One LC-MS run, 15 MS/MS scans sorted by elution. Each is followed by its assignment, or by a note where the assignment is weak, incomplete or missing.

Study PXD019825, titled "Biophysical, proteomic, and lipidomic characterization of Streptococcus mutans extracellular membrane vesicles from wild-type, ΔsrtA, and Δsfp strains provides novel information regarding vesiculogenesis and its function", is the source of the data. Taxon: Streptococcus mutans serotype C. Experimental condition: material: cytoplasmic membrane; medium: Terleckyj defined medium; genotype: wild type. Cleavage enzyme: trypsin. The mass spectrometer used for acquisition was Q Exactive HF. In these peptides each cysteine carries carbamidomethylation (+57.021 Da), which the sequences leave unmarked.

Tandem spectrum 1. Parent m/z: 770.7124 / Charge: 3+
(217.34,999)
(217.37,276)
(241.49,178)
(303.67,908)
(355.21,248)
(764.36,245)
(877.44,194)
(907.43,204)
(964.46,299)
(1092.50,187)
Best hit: TPHEEAVLNNIQFM(+15.99)ESVHAK
Probability: 90%
Alternative assignments: -
Mods: oxidation on M14 | Theoretical neutral mass: 2309.1110 Da | Share of listed intensity explained: 26% | Bond coverage: 4 of 19 | Neutral mass: 2309.115 Da | Stretches of unproven order: T1-V7, N9-Q12, F13-V17, H18-K20
Assignments: 355.21 -> y3, 764.36 -> b7, 877.44 -> b8, 964.46 -> y8

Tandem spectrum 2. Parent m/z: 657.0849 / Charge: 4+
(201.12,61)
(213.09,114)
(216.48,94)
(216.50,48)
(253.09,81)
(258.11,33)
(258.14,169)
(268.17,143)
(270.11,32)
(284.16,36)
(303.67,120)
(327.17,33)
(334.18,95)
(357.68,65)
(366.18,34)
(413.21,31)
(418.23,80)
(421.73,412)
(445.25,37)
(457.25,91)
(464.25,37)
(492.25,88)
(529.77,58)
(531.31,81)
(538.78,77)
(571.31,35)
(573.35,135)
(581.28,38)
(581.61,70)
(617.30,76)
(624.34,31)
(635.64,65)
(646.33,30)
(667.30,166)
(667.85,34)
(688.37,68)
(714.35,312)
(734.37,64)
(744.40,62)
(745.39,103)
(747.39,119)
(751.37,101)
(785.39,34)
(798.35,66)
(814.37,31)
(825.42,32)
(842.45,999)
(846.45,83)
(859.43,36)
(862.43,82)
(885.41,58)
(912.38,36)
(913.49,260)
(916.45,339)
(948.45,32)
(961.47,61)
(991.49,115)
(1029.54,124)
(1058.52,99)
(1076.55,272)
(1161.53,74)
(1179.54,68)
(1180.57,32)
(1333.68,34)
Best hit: IKVDDYQETSISGIYAPGDVNGRK
Probability: 90%
Alternative assignments: -
Mods: none | Theoretical neutral mass: 2624.3082 Da | Share of listed intensity explained: 50% | Bond coverage: 11 of 23 | Neutral mass: 2624.310 Da | Stretches of unproven order: I1-D5, E8-S10, S12-I14, V20-K24
Assignments: 201.12 -> int SI, 258.14 -> int ISG, 270.11 -> int PGD, 334.18 -> int GIY, 413.21 -> y8-NH3^2+, 421.73 -> y8^2+, 457.25 -> y9^2+, 529.77 -> y10-H2O^2+, 538.78 -> y10^2+, 571.31 -> b5, 573.35 -> y5, 581.28 -> b10-H2O^2+, 688.37 -> y6, 734.37 -> b6, 745.39 -> y7, 825.42 -> y8-NH3, 842.45 -> y8, 862.43 -> b7, 913.49 -> y9, 1076.55 -> y10, 1161.53 -> b10-H2O, 1179.54 -> b10, 1333.68 -> y13

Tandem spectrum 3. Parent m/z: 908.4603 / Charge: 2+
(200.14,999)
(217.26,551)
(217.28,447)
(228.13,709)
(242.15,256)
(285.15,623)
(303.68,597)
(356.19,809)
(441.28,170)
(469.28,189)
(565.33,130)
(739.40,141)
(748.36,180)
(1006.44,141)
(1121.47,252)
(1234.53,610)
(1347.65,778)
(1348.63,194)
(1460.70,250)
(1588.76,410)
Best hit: NIGAIIIDEEHEATYK
Probability: 90%
Alternative assignments: -
Mods: none | Theoretical neutral mass: 1814.9050 Da | Share of listed intensity explained: 70% | Bond coverage: 7 of 15 | Neutral mass: 1814.906 Da | Stretches of unproven order: N1-I2, H11-K16
Assignments: 200.14 -> a2, 228.13 -> b2, 242.15 -> int IGA, 285.15 -> b3, 356.19 -> b4, 441.28 -> a5, 469.28 -> b5, 565.33 -> b6-NH3, 748.36 -> y6, 1006.44 -> y8, 1121.47 -> y9, 1347.65 -> y11, 1460.70 -> y12, 1588.76 -> y14

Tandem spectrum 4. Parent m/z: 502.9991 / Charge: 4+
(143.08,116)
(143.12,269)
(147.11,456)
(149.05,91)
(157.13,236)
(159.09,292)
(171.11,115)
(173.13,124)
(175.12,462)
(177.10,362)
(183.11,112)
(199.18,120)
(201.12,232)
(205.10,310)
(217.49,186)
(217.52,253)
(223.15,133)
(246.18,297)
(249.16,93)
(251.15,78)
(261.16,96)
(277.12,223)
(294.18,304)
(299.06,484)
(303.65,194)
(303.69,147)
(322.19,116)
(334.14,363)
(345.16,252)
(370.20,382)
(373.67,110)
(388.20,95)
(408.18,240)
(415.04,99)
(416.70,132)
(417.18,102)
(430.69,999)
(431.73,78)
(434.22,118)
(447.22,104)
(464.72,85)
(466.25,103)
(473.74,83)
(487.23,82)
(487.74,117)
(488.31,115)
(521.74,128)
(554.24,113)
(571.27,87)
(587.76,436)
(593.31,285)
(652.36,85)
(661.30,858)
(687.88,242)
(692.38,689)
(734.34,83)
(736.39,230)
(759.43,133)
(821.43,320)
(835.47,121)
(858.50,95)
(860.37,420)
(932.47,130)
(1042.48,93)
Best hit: HIHWDGNLSQEGFEIVK
Probability: 90%
Alternative assignments: -
Mods: none | Theoretical neutral mass: 2007.9803 Da | Share of listed intensity explained: 40% | Bond coverage: 11 of 16 | Neutral mass: 2007.967 Da | Stretches of unproven order: H1-I2, W4-D5, S9-Q10, G12-F13, E14-I15
Assignments: 147.11 -> y1, 159.09 -> immonium W, 223.15 -> a2, 246.18 -> y2, 251.15 -> b2, 334.14 -> int EGF, 345.16 -> b5^2+, 370.20 -> b3-H2O, 373.67 -> b6^2+, 388.20 -> b3, 430.69 -> b7^2+, 447.22 -> int GFEI, 466.25 -> y8-H2O^2+, 487.23 -> b8^2+, 488.31 -> y4, 521.74 -> b9-H2O^2+, 692.38 -> y6, 821.43 -> y7, 860.37 -> b7, 932.47 -> y8-NH3, 1042.48 -> b9-H2O

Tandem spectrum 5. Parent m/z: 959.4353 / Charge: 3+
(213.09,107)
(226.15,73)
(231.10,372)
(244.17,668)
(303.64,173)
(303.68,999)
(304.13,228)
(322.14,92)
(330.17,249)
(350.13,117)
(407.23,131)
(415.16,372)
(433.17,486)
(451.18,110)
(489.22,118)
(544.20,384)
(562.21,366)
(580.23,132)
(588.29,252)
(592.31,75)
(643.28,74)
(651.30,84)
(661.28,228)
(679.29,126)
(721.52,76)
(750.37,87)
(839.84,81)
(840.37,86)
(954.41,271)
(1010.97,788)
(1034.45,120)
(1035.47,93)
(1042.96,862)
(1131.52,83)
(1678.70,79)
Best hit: EGYTEVIPPYMVNHDSM(+15.99)FGTGQYPK
Probability: 80%
Alternative assignments: EGYTEVIPPYM(+15.99)VNHDSMFGTGQYPK, probability 10%
Neutral mass: 2875.284 Da
Assignments for the leading candidate: 213.09 -> int TE-H2O, 226.15 -> y2-H2O, 231.10 -> int TE, 244.17 -> y2, 322.14 -> a3, 330.17 -> int TEV, 350.13 -> b3, 407.23 -> y3, 433.17 -> b4-H2O, 451.18 -> b4, 489.22 -> int PPYM, 562.21 -> b5-H2O, 580.23 -> b5, 588.29 -> int PPYMV, 592.31 -> y5, 651.30 -> a6, 661.28 -> b6-H2O, 679.29 -> b6, 750.37 -> y7, 1010.97 -> y18-CH4SO^2+, 1034.45 -> y18-NH3^2+, 1042.96 -> y18^2+, 1131.52 -> y10

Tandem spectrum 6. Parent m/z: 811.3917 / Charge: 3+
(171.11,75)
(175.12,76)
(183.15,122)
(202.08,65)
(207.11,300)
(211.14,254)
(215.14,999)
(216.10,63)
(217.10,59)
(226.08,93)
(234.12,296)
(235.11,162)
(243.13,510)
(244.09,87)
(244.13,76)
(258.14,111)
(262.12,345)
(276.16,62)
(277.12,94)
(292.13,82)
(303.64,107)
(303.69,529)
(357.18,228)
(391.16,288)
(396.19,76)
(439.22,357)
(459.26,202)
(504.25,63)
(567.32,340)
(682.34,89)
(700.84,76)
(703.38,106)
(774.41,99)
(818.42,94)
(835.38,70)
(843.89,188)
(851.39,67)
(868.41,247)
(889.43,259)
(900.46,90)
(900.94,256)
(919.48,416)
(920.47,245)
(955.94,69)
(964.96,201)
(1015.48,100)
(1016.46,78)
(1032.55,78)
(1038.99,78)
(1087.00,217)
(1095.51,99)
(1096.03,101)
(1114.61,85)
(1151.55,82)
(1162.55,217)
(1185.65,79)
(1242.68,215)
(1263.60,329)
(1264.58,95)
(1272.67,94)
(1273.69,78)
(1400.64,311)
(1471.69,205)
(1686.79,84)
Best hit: LENFELSQAHTFFWDKYEK
Probability: 99%
Alternative assignments: -
Mods: none | Theoretical neutral mass: 2431.1485 Da | Share of listed intensity explained: 60% | Bond coverage: 15 of 18 | Neutral mass: 2431.153 Da | Stretches of unproven order: L1-E2, S7-Q8, E18-K19
Assignments: 215.14 -> a2, 216.10 -> int SQ, 226.08 -> int EN-H2O, 234.12 -> int NF-CO, 243.13 -> b2, 244.09 -> int EN, 258.14 -> y2-H2O, 262.12 -> int NF, 276.16 -> y2, 277.12 -> int FE, 357.18 -> b3, 391.16 -> int ENF, 396.19 -> int TFF, 439.22 -> y3, 504.25 -> b4, 567.32 -> y4, 682.34 -> y5, 700.84 -> y10^2+, 835.38 -> y13-NH3^2+, 843.89 -> y13^2+, 851.39 -> y6-NH3, 868.41 -> y6, 900.46 -> y14^2+, 955.94 -> y15-H2O^2+, 964.96 -> y15^2+, 1015.48 -> y7, 1087.00 -> y17-NH3^2+, 1095.51 -> y17^2+, 1151.55 -> b10-H2O, 1162.55 -> y8, 1263.60 -> y9, 1400.64 -> y10, 1471.69 -> y11, 1686.79 -> y13

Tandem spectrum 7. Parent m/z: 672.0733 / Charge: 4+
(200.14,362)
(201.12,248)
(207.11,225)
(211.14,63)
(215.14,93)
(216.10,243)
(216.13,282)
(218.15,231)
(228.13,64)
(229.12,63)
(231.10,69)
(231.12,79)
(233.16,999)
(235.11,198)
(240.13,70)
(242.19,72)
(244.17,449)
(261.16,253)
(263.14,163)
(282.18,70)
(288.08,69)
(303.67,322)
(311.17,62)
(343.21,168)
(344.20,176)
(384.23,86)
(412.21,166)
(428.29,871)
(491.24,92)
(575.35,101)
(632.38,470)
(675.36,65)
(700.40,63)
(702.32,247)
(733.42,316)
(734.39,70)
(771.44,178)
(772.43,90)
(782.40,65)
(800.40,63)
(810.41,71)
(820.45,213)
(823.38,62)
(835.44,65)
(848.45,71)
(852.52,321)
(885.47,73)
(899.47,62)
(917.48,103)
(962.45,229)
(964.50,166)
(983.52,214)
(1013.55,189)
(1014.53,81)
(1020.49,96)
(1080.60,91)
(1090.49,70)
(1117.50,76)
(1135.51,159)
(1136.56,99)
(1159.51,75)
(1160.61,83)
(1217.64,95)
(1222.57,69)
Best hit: FITVSNHYPYQSLDGDDTGFPLAK
Probability: 90%
Alternative assignments: -
Mods: none | Theoretical neutral mass: 2684.2758 Da | Share of listed intensity explained: 43% | Bond coverage: 10 of 23 | Neutral mass: 2684.264 Da | Stretches of unproven order: F1-I2, T3-Y10, Q11-L13, G15-D16, P21-L22, A23-K24
Assignments: 200.14 -> y2-H2O, 201.12 -> y2-NH3, 218.15 -> y2, 233.16 -> a2, 261.16 -> b2, 282.18 -> int PLA, 288.08 -> int DGD, 344.20 -> b3-H2O, 428.29 -> y4, 575.35 -> y5, 632.38 -> y6, 733.42 -> y7, 782.40 -> b7-NH3, 848.45 -> y8, 1020.49 -> y10, 1117.50 -> y11-H2O, 1135.51 -> y11, 1222.57 -> b10

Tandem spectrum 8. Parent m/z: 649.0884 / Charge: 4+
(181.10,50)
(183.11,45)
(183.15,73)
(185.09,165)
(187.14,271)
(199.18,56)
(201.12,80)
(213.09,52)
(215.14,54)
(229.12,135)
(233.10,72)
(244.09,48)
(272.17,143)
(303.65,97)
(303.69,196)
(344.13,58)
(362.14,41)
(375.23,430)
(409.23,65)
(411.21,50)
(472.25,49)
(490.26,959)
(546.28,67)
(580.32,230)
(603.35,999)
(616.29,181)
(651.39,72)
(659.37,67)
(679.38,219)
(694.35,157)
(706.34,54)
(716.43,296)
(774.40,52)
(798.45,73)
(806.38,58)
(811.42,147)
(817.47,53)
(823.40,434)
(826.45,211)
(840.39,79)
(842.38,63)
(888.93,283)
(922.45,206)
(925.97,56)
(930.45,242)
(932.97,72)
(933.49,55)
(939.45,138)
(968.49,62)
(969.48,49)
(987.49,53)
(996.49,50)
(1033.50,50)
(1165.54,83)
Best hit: KTEQELGGQFRPFEETLLDTVR
Probability: 90%
Alternative assignments: -
Mods: none | Theoretical neutral mass: 2592.3184 Da | Share of listed intensity explained: 54% | Bond coverage: 7 of 21 | Neutral mass: 2592.324 Da | Stretches of unproven order: K1-E5, G7-E15, T20-R22
Assignments: 183.11 -> int TV-H2O, 187.14 -> int TL-CO, 201.12 -> int TV, 215.14 -> int TL, 229.12 -> int LD, 375.23 -> y3, 472.25 -> y4-H2O, 490.26 -> y4, 603.35 -> y5, 616.29 -> b5, 716.43 -> y6, 817.47 -> y7, 888.93 -> b15^2+, 930.45 -> b16-H2O^2+, 932.97 -> y16^2+, 939.45 -> b16^2+, 987.49 -> b17-NH3^2+
Probably mixed in: EMTLNDGHTFVALDQVEDEFKR (4+, m/z 649.31): 694.35 -> y5, 823.40 -> y6, 922.45 -> y7, 1165.54 -> y9

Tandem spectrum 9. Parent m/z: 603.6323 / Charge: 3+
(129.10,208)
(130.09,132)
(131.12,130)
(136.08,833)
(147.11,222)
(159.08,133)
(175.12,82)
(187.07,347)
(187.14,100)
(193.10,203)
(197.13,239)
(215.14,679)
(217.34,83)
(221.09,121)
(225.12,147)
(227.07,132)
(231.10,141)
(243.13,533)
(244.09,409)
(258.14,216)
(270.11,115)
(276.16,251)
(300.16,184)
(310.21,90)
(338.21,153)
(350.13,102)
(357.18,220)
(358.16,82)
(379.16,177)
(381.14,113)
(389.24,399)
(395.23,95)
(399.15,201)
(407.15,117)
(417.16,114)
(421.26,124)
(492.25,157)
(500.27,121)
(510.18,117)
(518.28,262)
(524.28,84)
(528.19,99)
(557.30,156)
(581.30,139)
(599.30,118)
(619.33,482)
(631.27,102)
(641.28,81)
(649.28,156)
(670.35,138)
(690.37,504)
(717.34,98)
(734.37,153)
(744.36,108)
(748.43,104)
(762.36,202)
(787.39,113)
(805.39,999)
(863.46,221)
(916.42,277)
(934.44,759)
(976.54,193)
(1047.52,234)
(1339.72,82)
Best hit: ELIGEGYLEDATELEK
Probability: 99%
Alternative assignments: -
Mods: none | Theoretical neutral mass: 1807.8727 Da | Share of listed intensity explained: 75% | Bond coverage: 11 of 15 | Neutral mass: 1807.875 Da | Stretches of unproven order: E1-L2, I3-G6
Assignments: 129.10 -> y1-H2O, 130.09 -> y1-NH3, 136.08 -> immonium Y, 147.11 -> y1, 159.08 -> int GE-CO, 187.07 -> int GE, 193.10 -> int GY-CO, 215.14 -> a2, 221.09 -> int GY, 225.12 -> b2-H2O, 231.10 -> int TE, 243.13 -> b2, 244.09 -> int GEG, 258.14 -> y2-H2O, 276.16 -> y2, 300.16 -> int IGE, 338.21 -> b3-H2O, 350.13 -> int EGY, 358.16 -> int LED, 389.24 -> y3, 395.23 -> b4-H2O, 407.15 -> int GEGY, 417.16 -> int EDAT, 500.27 -> y4-H2O, 518.28 -> y4, 524.28 -> b5-H2O, 581.30 -> b6-H2O, 599.30 -> b6, 619.33 -> y5, 690.37 -> y6, 734.37 -> a7, 744.36 -> b7-H2O, 762.36 -> b7, 787.39 -> y7-H2O, 805.39 -> y7, 916.42 -> y8-H2O, 934.44 -> y8, 1047.52 -> y9
Probably mixed in: LQDIPEHIDIVDVFR (3+, m/z 603.66): 175.12 -> y1, 357.18 -> b3, 421.26 -> y3, 748.43 -> y6, 863.46 -> y7, 976.54 -> y8

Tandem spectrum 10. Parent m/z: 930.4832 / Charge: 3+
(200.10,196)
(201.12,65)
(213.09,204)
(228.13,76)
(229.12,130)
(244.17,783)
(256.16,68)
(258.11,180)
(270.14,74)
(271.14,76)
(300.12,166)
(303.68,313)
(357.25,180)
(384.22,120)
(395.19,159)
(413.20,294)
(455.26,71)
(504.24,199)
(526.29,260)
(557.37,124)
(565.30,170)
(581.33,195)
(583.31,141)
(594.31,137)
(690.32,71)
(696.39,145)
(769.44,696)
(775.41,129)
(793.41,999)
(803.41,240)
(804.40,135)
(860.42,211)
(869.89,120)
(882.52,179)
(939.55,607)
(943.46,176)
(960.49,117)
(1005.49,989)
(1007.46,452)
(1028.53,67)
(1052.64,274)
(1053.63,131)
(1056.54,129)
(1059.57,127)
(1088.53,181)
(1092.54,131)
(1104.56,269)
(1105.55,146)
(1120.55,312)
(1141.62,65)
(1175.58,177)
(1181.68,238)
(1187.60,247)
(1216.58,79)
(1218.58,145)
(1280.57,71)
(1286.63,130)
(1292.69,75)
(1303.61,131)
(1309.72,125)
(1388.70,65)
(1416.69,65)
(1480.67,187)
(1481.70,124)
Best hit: IRGM(+15.99)ESLGM(+15.99)ICSLQELGLPDSIIPK
Probability: 99%
Alternative assignments: -
Mods: oxidation on M4 and oxidation on M9 | Theoretical neutral mass: 2788.4173 Da | Share of listed intensity explained: 48% | Bond coverage: 15 of 24 | Neutral mass: 2788.428 Da | Stretches of unproven order: I1-S6, S12-L13, P19-D20, S21-I22, P24-K25
Assignments: 229.12 -> b4-NH3^2+, 244.17 -> y2, 300.12 -> int PDS, 357.25 -> y3, 413.20 -> int LPDS, 504.24 -> b9^2+, 526.29 -> int PDSII, 557.37 -> y5, 690.32 -> b6, 769.44 -> y7, 775.41 -> a7, 803.41 -> b7, 860.42 -> b8, 882.52 -> y8, 939.55 -> y9, 943.46 -> b9-CH4SO, 1007.46 -> b9, 1052.64 -> y10, 1120.55 -> b10, 1181.68 -> y11, 1216.58 -> b11-CH4SO, 1280.57 -> b11, 1292.69 -> y12-NH3, 1303.61 -> b12-CH4SO, 1309.72 -> y12, 1416.69 -> b13-CH4SO, 1480.67 -> b13
Probably mixed in: ALAQAGFDSVQVVEAQAVPDPDFSTVK (3+, m/z 930.47): 256.16 -> b3, 384.22 -> b4, 455.26 -> b5, 581.33 -> y5, 793.41 -> y7, 1005.49 -> y9, 1104.56 -> y10, 1187.60 -> b12

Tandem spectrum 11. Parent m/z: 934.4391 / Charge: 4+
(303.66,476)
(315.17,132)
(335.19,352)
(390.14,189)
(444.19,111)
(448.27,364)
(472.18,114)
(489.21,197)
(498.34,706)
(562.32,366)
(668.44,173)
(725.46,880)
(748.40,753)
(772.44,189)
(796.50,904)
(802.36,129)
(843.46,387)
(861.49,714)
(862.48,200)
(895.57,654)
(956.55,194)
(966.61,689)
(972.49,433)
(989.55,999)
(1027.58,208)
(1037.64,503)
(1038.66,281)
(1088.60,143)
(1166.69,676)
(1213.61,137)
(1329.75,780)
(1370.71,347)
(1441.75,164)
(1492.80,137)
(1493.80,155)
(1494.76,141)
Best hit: SMGNVSIMLNNQWYHYSQSYDQVQLWNLTSK
Probability: 90%
Alternative assignments: -
Mods: none | Theoretical neutral mass: 3733.7294 Da | Share of listed intensity explained: 35% | Bond coverage: 10 of 30 | Neutral mass: 3733.727 Da | Stretches of unproven order: S1-N4, S6-S19, Y20-Q22, T29-K31
Assignments: 335.19 -> y3, 390.14 -> b4, 448.27 -> y4, 472.18 -> b5-NH3, 489.21 -> b5, 562.32 -> y5, 748.40 -> y6, 802.36 -> b8-H2O, 843.46 -> y7-H2O, 861.49 -> y7, 989.55 -> y8, 1088.60 -> y9, 1494.76 -> y12
Probably mixed in: GVAFYYEAAVAGGIPILR (2+, m/z 934.01): 498.34 -> y4, 668.44 -> y6, 725.46 -> y7, 796.50 -> y8, 895.57 -> y9, 966.61 -> y10, 1037.64 -> y11, 1166.69 -> y12, 1329.75 -> y13

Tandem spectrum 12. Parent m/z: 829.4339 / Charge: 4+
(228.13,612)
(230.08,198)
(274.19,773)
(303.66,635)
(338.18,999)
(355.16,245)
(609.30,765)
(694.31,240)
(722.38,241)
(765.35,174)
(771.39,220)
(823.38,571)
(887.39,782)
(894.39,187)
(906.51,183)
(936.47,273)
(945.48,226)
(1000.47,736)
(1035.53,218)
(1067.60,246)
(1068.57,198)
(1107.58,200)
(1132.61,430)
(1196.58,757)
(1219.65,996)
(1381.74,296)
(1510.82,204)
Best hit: NIGPAGVTIVIVREDLLNDEPVLSSM(+15.99)LDYR
Probability: 60%
Alternative assignments: none of these, probability 40%
Neutral mass: 3313.706 Da
Assignments: 228.13 -> b2, 338.18 -> y2, 887.39 -> y7, 936.47 -> y8-CH4SO, 1000.47 -> y8

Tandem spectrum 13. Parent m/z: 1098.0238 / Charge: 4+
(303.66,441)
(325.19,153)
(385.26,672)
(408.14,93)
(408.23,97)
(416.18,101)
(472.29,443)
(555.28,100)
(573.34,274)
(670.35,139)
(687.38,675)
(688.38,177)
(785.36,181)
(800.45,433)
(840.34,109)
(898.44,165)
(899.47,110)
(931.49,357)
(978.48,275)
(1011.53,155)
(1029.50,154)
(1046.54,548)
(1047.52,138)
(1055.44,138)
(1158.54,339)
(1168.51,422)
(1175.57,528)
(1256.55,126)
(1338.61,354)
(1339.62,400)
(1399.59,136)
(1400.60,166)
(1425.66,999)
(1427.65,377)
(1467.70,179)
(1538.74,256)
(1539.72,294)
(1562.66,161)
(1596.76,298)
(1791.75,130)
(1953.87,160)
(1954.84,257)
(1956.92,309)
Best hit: MFHFYNTNLSSGYIDYPNLTETELISYEDMLNTSLPR
Probability: 75%
Alternative assignments: MFHFYNTNLSSGYINYPNLTETELISYEDMLNTSLPR picked at isotope +1, probability 15%
Neutral mass: 4388.066 Da
Assignments for the leading candidate: 325.19 -> int PNL, 385.26 -> y3, 408.14 -> int YED, 416.18 -> b3, 472.29 -> y4, 573.34 -> y5, 670.35 -> y6-NH3, 687.38 -> y6, 800.45 -> y7, 840.34 -> b6, 931.49 -> y8, 1029.50 -> y9-NH3, 1046.54 -> y9, 1047.52 -> y18-H2O^2+, 1055.44 -> b8, 1158.54 -> y10-NH3, 1168.51 -> b9, 1175.57 -> y10, 1399.59 -> b12, 1400.60 -> b12 isotope, 1425.66 -> y12, 1538.74 -> y13, 1562.66 -> b13, 1953.87 -> b16

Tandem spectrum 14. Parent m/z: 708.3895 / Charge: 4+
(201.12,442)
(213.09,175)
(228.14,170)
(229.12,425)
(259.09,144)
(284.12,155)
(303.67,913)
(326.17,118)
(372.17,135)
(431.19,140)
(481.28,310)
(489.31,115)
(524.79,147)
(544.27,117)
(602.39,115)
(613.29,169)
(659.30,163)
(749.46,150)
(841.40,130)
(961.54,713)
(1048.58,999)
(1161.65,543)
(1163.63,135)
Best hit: LDPDAFISILNVEEIISPDFIVSKR
Probability: 90%
Alternative assignments: -
Mods: none | Theoretical neutral mass: 2829.5164 Da | Share of listed intensity explained: 80% | Bond coverage: 8 of 24 | Neutral mass: 2829.529 Da | Stretches of unproven order: L1-D2, D4-F6, I7-I15, P18-D19, F20-I21, V22-R25
Assignments: 201.12 -> a2, 213.09 -> int DP, 228.14 -> int LN, 229.12 -> b2, 259.09 -> int EE, 284.12 -> int PDA, 326.17 -> b3, 372.17 -> int EEI, 431.19 -> int PDAF, 481.28 -> y8^2+, 489.31 -> y4, 524.79 -> y9^2+, 544.27 -> int PDAFI, 659.30 -> b6, 749.46 -> y6, 841.40 -> b8-H2O, 961.54 -> y8, 1048.58 -> y9, 1161.65 -> y10

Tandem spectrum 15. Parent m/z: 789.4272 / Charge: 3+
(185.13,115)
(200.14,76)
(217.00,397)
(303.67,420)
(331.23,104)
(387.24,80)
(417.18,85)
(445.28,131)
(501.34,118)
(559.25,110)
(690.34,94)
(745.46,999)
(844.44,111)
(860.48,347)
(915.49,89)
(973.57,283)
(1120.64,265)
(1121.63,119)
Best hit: FGEATAILAGDSLFLDPFGLLAK
Probability: 90%
Alternative assignments: -
Mods: none | Theoretical neutral mass: 2365.2569 Da | Share of listed intensity explained: 66% | Bond coverage: 7 of 22 | Neutral mass: 2365.260 Da | Stretches of unproven order: F1-I7, L8-L13, P17-F18, G19-L20, L21-K23
Assignments: 185.13 -> int AI, 200.14 -> y2-H2O, 331.23 -> y3, 417.18 -> int DPFG, 501.34 -> y5, 559.25 -> b6-H2O, 690.34 -> b7, 745.46 -> y7, 860.48 -> y8, 973.57 -> y9, 1120.64 -> y10